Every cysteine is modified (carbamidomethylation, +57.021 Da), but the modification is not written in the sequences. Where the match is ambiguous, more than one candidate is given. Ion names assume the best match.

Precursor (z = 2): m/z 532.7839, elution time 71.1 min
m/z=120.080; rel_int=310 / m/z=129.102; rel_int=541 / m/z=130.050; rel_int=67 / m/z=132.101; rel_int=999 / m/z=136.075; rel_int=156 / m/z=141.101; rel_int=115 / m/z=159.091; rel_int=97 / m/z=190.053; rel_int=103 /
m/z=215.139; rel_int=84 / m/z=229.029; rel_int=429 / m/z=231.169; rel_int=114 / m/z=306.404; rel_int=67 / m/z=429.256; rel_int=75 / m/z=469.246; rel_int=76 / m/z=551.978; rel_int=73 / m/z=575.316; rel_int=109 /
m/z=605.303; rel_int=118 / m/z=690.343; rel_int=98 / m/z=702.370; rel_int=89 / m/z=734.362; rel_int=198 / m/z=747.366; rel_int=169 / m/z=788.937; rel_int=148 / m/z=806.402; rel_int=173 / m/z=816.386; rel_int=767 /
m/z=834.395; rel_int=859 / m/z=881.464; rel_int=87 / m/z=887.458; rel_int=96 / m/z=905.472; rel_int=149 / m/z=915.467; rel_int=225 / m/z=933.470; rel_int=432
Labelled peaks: 132.10 [y1], 231.17 [y2], 575.32 [b5], 690.34 [b6], 747.37 [b7], 834.40 [b8], 933.47 [b9], 816.39 [b8-H2O], 806.40 [a8], 905.47 [a9], 120.08 [imm F]
Interpretation: KLGFEDGSVL
Probability: 99%
Intensity explained: 60%
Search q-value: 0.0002
From protein: Ubiquitin carboxyl-terminal hydrolase isozyme L1 (UCHL1, P09936)
Protein's organism: Homo sapiens

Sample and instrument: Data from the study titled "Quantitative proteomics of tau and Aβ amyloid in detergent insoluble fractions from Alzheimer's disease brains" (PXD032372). The origin of the sample is Homo sapiens. The sample: material: frontal cortex; clinical group: Alzheimer's disease. Digestion of the proteins employed Lys-N. Fragment spectra were generated by HCD and measured on Orbitrap Eclipse.